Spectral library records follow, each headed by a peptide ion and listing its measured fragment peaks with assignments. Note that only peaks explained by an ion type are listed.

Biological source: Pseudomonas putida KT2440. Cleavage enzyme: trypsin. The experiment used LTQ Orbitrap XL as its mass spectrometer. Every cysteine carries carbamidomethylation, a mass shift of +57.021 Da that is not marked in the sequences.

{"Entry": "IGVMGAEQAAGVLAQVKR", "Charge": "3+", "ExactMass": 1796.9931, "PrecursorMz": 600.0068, "ions": [[1012.619,0.455,"y10"],[941.591,0.829,"y9"],[870.550,1.000,"y8"],[842.958,0.129,"y17++"],[764.916,0.779,"y15++"],[714.465,0.495,"y6"],[699.394,0.897,"y14++"],[640.303,0.959,"b7-H2O"],[270.181,0.548,"b3"],[175.119,0.387,"y1"],[171.113,0.431,"b2"]]}
Match confidence: firm, 99%